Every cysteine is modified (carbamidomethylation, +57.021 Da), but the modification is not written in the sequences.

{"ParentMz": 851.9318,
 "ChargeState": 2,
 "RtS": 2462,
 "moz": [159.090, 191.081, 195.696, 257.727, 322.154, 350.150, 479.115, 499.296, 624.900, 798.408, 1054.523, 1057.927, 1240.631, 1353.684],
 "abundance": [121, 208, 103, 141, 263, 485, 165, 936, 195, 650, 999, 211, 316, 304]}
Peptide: YWLSVGAQPSDPVQR, fairly confident
Chemical formula: C77H115N21O23 | Monoisotopic mass: 1701.8475 Da | Mass error: +0.9 ppm | Intensity explained: 74% | Bonds covered: 5 of 14 | Order not fixed by the main ion series: Y1-W2, S4-V5, G6-Q8, P9-D11, P12-R15
Peak annotations: 159.090 -> imm(W), 322.154 -> a2+, 350.150 -> b2+, 499.296 -> y4+, 798.408 -> y7+, 1054.523 -> y10+, 1240.631 -> y12+

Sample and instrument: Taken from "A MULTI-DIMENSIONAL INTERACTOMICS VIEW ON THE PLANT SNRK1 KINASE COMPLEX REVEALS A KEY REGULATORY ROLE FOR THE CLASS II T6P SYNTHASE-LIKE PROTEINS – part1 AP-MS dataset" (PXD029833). Organism: Arabidopsis thaliana. Peptides were generated by digestion with trypsin.